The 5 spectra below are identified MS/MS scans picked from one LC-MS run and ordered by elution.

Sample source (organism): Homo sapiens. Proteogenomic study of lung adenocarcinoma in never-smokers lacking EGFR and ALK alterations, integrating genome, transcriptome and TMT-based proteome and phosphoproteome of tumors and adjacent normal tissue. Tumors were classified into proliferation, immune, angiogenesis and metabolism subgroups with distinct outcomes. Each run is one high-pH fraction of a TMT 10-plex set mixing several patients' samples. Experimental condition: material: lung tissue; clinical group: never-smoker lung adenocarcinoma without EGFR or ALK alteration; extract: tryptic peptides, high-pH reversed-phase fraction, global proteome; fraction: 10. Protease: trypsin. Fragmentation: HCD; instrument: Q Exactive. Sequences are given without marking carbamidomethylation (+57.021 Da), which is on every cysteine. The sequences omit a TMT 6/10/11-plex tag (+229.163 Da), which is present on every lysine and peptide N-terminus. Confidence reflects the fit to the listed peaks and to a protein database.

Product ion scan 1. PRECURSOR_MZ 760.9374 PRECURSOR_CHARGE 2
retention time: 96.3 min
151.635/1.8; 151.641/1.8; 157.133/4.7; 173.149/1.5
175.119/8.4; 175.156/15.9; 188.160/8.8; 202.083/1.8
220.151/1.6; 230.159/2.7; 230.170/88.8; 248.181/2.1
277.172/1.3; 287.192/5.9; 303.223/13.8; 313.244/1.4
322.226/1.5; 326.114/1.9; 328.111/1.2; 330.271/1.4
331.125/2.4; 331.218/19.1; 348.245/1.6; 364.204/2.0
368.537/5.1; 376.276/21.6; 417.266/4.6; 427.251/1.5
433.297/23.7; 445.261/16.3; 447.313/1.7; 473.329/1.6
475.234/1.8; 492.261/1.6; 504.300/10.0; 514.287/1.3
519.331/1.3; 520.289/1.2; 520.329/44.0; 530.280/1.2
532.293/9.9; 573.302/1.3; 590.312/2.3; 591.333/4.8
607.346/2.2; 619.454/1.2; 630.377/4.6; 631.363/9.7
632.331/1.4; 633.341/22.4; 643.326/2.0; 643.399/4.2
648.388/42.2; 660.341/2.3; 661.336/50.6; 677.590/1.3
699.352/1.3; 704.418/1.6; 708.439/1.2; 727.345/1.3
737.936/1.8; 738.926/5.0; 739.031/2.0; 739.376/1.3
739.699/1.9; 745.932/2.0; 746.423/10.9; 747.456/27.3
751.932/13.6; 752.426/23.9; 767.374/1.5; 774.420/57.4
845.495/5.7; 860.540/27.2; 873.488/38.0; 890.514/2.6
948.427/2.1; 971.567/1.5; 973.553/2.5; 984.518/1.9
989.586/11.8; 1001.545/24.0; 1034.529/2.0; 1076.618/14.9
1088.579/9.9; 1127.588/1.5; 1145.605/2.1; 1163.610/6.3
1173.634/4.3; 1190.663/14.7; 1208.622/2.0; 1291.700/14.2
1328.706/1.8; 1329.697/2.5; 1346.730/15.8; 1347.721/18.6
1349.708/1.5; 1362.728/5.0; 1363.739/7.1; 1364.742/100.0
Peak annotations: 376.276 y1 +K | 433.297 y2 +G | 520.329 y3 +S | 648.388 y4 +Q | 747.456 y5 +V | 860.540 y6 +L | 989.586 y7 +E | 1076.618 y8 +S | 1190.663 y9 +N | 331.218 b1 +T | 445.261 b2 +N | 532.293 b3 +S | 661.336 b4 +E | 774.420 b5 +L | 873.488 b6 +V | 1001.545 b7 +Q | 1088.579 b8 +S | 1145.605 b9 +G | 630.377 y4-H2O | 631.363 y4-NH3 | 971.567 y7-H2O | 1173.634 y9-NH3 | 427.251 b2-H2O | 514.287 b3-H2O | 643.326 b4-H2O | 984.518 b7-NH3 | 1127.588 b9-H2O | 303.223 a1 | 417.266 a2 | 504.300 a3 | 633.341 a4 | 746.423 a5 | 845.495 a6 | 973.553 a7 | 751.932 precursor-H2O 2+ | 752.426 precursor-NH3 2+ | 202.083 int(NS) | 331.125 int(NSE) | 230.170 whole tag
Possible peptides:
1. TNSELVQSGK (prob. 99%)
Monoisotopic mass: 1519.8612 Da
Neutral mass: 1519.860 Da

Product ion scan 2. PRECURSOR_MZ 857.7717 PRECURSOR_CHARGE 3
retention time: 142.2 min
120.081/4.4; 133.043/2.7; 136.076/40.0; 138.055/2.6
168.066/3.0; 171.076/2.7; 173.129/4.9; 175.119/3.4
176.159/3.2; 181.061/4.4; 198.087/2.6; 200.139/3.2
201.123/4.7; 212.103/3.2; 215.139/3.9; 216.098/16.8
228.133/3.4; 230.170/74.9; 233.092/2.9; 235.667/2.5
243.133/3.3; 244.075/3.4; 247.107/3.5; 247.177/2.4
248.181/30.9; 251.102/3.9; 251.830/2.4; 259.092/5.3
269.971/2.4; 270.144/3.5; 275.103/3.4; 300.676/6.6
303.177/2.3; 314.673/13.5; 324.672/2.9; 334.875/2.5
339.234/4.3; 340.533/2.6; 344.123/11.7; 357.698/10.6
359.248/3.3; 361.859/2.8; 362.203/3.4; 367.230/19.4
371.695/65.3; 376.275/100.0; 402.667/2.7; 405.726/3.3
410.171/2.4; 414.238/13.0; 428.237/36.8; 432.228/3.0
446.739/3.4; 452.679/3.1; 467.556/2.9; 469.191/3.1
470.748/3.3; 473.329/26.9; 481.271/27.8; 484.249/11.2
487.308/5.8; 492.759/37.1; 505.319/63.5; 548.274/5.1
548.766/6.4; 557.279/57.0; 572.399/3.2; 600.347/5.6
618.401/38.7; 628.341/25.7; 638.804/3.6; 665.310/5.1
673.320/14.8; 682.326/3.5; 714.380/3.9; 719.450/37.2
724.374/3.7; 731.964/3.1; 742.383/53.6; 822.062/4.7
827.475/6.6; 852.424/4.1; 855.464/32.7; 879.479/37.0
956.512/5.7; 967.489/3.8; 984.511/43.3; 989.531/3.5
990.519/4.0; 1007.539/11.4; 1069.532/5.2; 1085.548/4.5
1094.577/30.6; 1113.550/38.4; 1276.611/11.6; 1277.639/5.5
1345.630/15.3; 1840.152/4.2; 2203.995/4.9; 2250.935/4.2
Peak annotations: 376.275 y1 +K | 505.319 y2 +E | 618.401 y3 +L | 719.450 y4 +T | 879.479 y5 +C | 1007.539 y6 +Q | 1094.577 y7 +S | 367.230 b1 +H | 481.271 b2 +N | 628.341 b3 +F | 314.673 b3 2+ | 742.383 b4 +N | 371.695 b4 2+ | 855.464 b5 +L | 428.237 b5 2+ | 984.511 b6 +E | 492.759 b6 2+ | 1113.550 b7 +E | 557.279 b7 2+ | 1276.611 b8 +Y | 682.326 b9 2+ +S | 359.248 y1-NH3 | 487.308 y2-H2O | 989.531 y6-H2O | 990.519 y6-NH3 | 724.374 b4-H2O | 967.489 b6-NH3 | 484.249 b6-NH3 2+ | 548.274 b7-H2O 2+ | 548.766 b7-NH3 2+ | 1345.630 b9-H2O | 673.320 b9-H2O 2+ | 339.234 a1 | 600.347 a3 | 827.475 a5 | 956.512 a6 | 173.129 int(SL-CO) | 198.087 int(SQ-H2O) | 200.139 int(NL-CO) | 201.123 int(SL) | 215.139 int(TL) | 216.098 int(SQ) | 228.133 int(NL) | 233.092 int(YS-H2O) | 243.133 int(LE) | 251.102 int(YS) | 259.092 int(EE) | 120.081 immonium F | 133.043 immonium C(cam) | 136.076 immonium Y | 230.170 whole tag
Possible peptides:
1. HNFNLEEYSLSQCTLEK selected as M+1 (prob. 99%)
Monoisotopic mass: 2569.2888 Da
Taxon: Homo sapiens
Neutral mass: 2570.293 Da (M+1 peak)

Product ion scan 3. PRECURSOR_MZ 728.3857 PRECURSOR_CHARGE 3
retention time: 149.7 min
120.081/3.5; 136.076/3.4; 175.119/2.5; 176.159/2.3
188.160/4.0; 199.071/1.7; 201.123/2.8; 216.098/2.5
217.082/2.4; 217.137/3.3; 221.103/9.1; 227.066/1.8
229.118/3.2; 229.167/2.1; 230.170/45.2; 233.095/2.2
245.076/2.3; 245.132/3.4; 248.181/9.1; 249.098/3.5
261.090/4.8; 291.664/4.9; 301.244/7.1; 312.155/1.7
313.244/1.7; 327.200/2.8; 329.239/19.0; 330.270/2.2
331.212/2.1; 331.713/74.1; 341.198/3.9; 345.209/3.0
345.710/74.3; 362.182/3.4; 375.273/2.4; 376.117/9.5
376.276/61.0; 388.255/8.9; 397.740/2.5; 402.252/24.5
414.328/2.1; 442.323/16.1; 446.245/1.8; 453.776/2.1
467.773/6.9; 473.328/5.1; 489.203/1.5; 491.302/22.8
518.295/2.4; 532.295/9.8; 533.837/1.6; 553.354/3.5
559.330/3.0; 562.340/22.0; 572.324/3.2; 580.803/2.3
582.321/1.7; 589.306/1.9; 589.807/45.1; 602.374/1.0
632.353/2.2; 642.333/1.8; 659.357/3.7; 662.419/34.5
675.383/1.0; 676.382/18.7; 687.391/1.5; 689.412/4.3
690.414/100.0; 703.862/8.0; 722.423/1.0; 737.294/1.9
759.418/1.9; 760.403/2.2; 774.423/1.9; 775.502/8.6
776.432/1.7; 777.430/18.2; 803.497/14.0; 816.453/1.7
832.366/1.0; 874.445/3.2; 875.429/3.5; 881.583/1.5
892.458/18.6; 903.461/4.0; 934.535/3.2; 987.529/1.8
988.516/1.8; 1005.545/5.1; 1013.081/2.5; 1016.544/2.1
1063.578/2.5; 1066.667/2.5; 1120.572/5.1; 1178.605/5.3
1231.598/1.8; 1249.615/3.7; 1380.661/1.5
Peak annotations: 376.276 y1 +K | 491.302 y2 +D | 562.340 y3 +A | 676.382 y4 +N | 777.430 y5 +T | 892.458 y6 +D | 1005.545 y7 +L | 1120.572 y8 +D | 1249.615 y9 +E | 1380.661 y10 +M | 329.239 b1 +V | 442.323 b2 +I | 553.354 b3 +E[Dehydrated] | 690.414 b4 +H | 345.710 b4 2+ | 803.497 b5 +I | 402.252 b5 2+ | 934.535 b6 +M | 467.773 b6 2+ | 1063.578 b7 +E | 532.295 b7 2+ | 1178.605 b8 +D | 589.807 b8 2+ | 703.862 b10 2+ +LD | 659.357 y4-NH3 | 759.418 y5-H2O | 760.403 y5-NH3 | 874.445 y6-H2O | 875.429 y6-NH3 | 987.529 y7-H2O | 988.516 y7-NH3 | 1231.598 y9-H2O | 580.803 b8-H2O 2+ | 301.244 a1 | 414.328 a2 | 662.419 a4 | 775.502 a5 | 199.071 int(DT-H2O) | 201.123 int(DL-CO) | 216.098 int(TN) | 217.082 int(DT) | 217.137 int(IM-CO) | 221.103 int(E[Dehydrated]H-CO) | 227.066 int(ED-H2O) | 229.118 int(DL) | 233.095 int(ME-CO) | 245.076 int(ED) | 245.132 int(IM) | 249.098 int(E[Dehydrated]H) | 261.090 int(ME) | 362.182 int(IE[Dehydrated]H) | 376.117 int(MED) | 489.203 int(IMED) | 230.170 whole tag
Possible peptides:
1. VIE[Dehydrated]HIMEDLDTNADK (prob. 90%)
Monoisotopic mass: 2182.1346 Da
Taxon: Homo sapiens
Neutral mass: 2182.135 Da

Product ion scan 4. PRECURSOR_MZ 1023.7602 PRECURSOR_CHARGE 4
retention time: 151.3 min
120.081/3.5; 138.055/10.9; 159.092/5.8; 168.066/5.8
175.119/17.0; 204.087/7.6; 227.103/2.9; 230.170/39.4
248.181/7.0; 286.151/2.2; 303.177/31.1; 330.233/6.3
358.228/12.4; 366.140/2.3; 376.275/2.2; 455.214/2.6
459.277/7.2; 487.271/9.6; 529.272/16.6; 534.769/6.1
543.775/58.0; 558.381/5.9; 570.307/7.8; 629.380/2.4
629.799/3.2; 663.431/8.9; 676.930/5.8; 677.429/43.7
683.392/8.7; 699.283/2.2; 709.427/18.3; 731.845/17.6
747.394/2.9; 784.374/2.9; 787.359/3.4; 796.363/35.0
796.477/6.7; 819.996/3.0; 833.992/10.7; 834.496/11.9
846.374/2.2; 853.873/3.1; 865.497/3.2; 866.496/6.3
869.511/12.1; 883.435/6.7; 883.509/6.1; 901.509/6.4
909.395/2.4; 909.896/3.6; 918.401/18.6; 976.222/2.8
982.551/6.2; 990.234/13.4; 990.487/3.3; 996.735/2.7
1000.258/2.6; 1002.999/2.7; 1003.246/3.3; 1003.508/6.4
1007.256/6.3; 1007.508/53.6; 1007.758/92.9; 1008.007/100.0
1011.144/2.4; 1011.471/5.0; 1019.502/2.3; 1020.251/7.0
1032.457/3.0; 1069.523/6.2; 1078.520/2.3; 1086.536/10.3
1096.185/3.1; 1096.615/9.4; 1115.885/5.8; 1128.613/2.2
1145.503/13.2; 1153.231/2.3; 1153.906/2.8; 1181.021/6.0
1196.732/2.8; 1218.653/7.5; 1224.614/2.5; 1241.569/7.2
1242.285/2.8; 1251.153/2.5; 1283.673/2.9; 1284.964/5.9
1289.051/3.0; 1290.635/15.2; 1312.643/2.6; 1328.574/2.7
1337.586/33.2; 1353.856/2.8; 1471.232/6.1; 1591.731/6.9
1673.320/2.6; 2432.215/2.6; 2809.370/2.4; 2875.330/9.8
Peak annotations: 175.119 y1 +R | 303.177 y2 +Q | 529.272 y4 +PE | 1086.536 y8 | 543.775 y8 2+ | 629.799 y10 2+ +GD | 731.845 y12 2+ +GF | 1591.731 y13 +E | 796.363 y13 2+ | 853.873 y14 2+ +D | 918.401 y15 2+ +E | 1032.457 y17 2+ +LD | 1145.503 y19 2+ +PE | 1181.021 y20 2+ +A | 1289.051 y22 2+ +SE | 1337.586 y23 2+ +P | 1011.144 y24 3+ +K | 1153.231 y28 3+ | 358.228 b1 +Q | 487.271 b2 +E | 747.394 b4 +M[Oxidation]L | 709.427 b8 2+ | 901.509 b12 2+ | 1128.613 b16 2+ | 286.151 y2-NH3 | 883.435 y7-NH3 | 1069.523 y8-NH3 | 534.769 y8-H2O 2+ | 1241.569 y10-NH3 | 787.359 y13-H2O 2+ | 909.395 y15-H2O 2+ | 1328.574 y23-H2O 2+ | 570.307 b3-CH4SO | 683.392 b4-CH4SO | 796.477 b5-CH4SO | 883.509 b6-CH4SO | 1353.856 b8-CH4SO | 330.233 a1 | 459.277 a2 | 1007.508 precursor-CH4SO 4+ | 455.214 int(PELD) | 558.381 int(SLK) | 699.283 int(PELDED) | 120.081 immonium F | 159.092 immonium W | 230.170 whole tag | 909.896 y15-H2O 2+ iso1 | 1007.758 precursor-CH4SO 4+ iso1 | 1008.007 precursor-CH4SO 4+ iso2 | 1011.471 y24 3+ iso1
Possible peptides:
1. QEM[Oxidation]LLSLKPSEAPELDEDEGFGDWSQRPEQR selected as M+1 (prob. 99%)
Monoisotopic mass: 4089.9995 Da
Taxon: Homo sapiens
Neutral mass: 4091.012 Da (M+1 peak)

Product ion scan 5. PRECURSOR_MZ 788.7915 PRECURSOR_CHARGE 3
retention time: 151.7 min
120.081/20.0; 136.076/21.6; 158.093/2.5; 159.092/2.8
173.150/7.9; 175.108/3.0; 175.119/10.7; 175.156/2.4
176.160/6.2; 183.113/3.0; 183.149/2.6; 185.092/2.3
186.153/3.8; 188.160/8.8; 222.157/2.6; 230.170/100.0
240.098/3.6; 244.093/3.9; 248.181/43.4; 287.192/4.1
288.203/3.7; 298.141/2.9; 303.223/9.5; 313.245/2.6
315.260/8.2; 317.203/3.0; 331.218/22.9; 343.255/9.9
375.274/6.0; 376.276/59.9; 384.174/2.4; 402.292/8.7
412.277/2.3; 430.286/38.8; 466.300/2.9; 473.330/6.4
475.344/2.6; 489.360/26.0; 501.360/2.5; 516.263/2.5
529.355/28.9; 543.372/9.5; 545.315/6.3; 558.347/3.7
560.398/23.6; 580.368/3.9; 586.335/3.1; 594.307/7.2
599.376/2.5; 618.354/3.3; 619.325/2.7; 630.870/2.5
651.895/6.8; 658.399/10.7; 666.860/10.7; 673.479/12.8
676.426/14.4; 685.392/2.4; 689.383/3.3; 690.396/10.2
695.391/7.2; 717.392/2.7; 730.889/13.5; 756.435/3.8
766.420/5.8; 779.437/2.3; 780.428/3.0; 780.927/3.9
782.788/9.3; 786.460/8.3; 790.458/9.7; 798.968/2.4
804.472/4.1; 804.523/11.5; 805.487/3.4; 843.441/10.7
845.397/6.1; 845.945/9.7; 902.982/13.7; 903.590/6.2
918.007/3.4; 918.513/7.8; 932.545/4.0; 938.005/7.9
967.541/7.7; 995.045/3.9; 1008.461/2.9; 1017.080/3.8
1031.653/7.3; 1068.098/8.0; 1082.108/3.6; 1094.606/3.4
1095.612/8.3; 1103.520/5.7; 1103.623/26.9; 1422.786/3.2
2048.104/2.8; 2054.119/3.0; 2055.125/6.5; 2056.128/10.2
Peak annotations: 376.276 y1 +K | 489.360 y2 +L | 560.398 y3 +A | 673.479 y4 +L | 804.523 y5 +M | 903.590 y6 +V | 1031.653 y7 +Q | 651.895 y9 2+ +RD | 918.007 y13 2+ | 967.541 y14 2+ +V | 1017.080 y15 2+ +V | 331.218 b1 +T | 430.286 b2 +V | 529.355 b3 +V | 676.426 b4 +F | 932.545 b6 +QQ | 666.860 b9 2+ +ERD | 730.889 b10 2+ +Q | 780.428 b11 2+ +V | 845.945 b12 2+ +M | 938.005 b14 2+ +LA | 543.372 y3-NH3 | 412.277 b2-H2O | 303.223 a1 | 402.292 a2 | 501.360 a3 | 782.788 precursor-NH3 3+ | 244.093 int(DQ) | 120.081 immonium F | 230.170 whole tag | 780.927 b11 2+ iso1 | 918.513 y13 2+ iso1
Possible peptides:
1. TVVFQQERDQVMLALK selected as M+1 (prob. 99%)
Monoisotopic mass: 2362.3448 Da
Taxon: Homo sapiens
Neutral mass: 2363.353 Da (M+1 peak)